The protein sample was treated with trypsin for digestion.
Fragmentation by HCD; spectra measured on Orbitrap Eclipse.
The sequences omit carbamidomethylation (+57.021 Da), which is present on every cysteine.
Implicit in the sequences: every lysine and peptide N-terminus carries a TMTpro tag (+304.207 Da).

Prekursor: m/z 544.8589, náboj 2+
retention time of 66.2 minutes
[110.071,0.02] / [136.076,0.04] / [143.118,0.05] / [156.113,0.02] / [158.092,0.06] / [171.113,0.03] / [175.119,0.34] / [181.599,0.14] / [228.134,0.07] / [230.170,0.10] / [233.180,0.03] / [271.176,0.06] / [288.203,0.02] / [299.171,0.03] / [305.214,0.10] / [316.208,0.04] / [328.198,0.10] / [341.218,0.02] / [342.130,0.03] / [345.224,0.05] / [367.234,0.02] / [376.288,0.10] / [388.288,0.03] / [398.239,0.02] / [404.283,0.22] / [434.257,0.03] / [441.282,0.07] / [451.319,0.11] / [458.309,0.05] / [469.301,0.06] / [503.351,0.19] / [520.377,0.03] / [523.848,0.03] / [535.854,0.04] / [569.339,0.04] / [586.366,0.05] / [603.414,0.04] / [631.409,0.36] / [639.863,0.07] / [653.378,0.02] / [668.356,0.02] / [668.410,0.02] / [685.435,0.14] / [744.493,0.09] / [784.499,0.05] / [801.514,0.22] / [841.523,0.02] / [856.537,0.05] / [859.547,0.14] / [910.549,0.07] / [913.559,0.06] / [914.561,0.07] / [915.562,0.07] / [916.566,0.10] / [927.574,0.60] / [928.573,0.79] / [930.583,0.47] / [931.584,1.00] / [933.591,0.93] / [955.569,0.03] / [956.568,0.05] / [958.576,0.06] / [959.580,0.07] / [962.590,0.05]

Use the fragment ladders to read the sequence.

The precursor ion (m/z 544.8589, charge 2+) has a neutral mass of 1087.703 Da.

y ladder, starting at 19.018 for water plus a proton, read from the C-terminus:
y1 175.119: +156.101 = R
y2 288.203: +113.084 = L/I
y3 345.224: +57.021 = G
y4 458.309: +113.085 = L/I
y5 586.366: +128.057 = Q
y6 685.435: +99.069 = V
Gap between the last y ion and the whole peptide (MH+): 403.28 = V with the terminal +304.21

From a start of one proton (1.007), the b ions read from the N-terminal end:
b1 404.283: +403.276 = V with the terminal +304.21
b2 503.351: +99.068 = V
b3 631.409: +128.058 = Q
b4 744.493: +113.084 = L/I
b5 801.514: +57.021 = G
From the last b ion to the whole peptide (MH+, less water): 269.19 = a gap that may be L/I + R (this step gives no order)

The peptide VVQIGIR is the match, with a theoretical mass of 1087.704 Da. The masses do not tell L from I, so that choice is not read from the ladders.

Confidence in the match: 0.99
Peak annotations: [(158.092, "y_1-NH3"), (175.119, "y_1"), (271.176, "y_2-NH3"), (288.203, "y_2"), (299.171, "internal QIG"), (305.214, "intact tag"), (328.198, "y_3-NH3"), (341.218, "internal VQI"), (345.224, "y_3"), (376.288, "a_1"), (398.239, "internal VQIG"), (404.283, "b_1"), (441.282, "y_4-NH3"), (458.309, "y_4"), (503.351, "b_2"), (535.854, "p-H2O^2"), (569.339, "y_5-NH3"), (586.366, "y_5"), (603.414, "a_3"), (631.409, "b_3"), (668.410, "y_6-NH3"), (685.435, "y_6"), (744.493, "b_4"), (801.514, "b_5")]